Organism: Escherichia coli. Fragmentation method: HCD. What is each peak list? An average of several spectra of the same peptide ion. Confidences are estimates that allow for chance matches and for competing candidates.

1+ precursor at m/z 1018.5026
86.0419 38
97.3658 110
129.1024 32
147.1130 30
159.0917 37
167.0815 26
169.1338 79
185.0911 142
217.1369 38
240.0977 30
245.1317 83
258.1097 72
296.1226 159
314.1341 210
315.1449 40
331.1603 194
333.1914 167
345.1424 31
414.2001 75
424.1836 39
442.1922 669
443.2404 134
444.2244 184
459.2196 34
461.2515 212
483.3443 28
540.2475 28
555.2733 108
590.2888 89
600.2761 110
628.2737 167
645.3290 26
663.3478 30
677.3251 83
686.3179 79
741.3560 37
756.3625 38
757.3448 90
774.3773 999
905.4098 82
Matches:
- LMPSEQWK: very strong, 99%
Calculated mass: 1017.4954 Da | Source protein: Xanthine-guanine phosphoribosyltransferase (gpt, P0A9M5) | Residues: 23-30 | Protein's organism: Escherichia coli
Peak annotations: 774.3773 y6 | 442.1922 internal-PSEQ | 461.2515 y3 | 314.1341 internal-PSE | 628.2737 internal-PSEQW | 333.1914 y2 | 296.1226 internal-PSE-H2O | 185.0911 internal-PS | 443.2404 y3-H2O | 757.3448 y6-NH3 | 590.2888 y4 | 245.1317 b2 | 677.3251 y5 | 905.4098 y7 | 686.3179 b6 | 258.1097 internal-EQ | 315.1449 internal-QW | 756.3625 y6-H2O | 217.1369 a2 | 159.0917 W immonium | 129.1024 y1-H2O | 345.1424 internal-SEQ | 240.0977 internal-EQ-H2O | 147.1130 y1 | 540.2475 b5-H2O | 167.0815 internal-PS-H2O